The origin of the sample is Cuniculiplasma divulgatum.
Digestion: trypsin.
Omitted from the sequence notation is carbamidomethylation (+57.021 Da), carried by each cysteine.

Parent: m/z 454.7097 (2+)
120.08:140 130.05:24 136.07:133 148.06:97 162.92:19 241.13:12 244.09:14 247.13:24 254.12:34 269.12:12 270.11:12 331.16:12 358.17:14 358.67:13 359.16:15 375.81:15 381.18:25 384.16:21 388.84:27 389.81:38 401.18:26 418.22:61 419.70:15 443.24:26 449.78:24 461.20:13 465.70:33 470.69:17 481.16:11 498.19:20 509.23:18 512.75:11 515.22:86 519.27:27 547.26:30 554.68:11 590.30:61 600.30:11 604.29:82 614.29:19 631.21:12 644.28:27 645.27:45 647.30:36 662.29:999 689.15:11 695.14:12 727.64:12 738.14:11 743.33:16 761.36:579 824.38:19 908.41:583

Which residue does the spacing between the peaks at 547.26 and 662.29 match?
Gap of 115.03 observed, consistent with residue mass 115.03 for aspartate (D).

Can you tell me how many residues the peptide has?
Its length is 7 residues.

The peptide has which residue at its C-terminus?
Glutamate [E].

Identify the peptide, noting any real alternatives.
FNREDVE
Confidence: strong
Alternatives: none found

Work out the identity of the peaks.
148.06 = y1, 247.13 = y2, 647.30 = y5, 418.22 = b3, 547.26 = b4, 662.29 = b5, 761.36 = b6, 381.18 = b6²⁺, 644.28 = b5-H2O, 645.27 = b5-NH3, 743.33 = b6-H2O, 519.27 = a4, 908.41 = precursor, 515.22 = internal NRED, 120.08 = imm. F

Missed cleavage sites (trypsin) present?
1 in total, after R3.

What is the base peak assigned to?
m/z 662.29 is due to b5, that is, the first 5 residues (FNRED), charge 1+.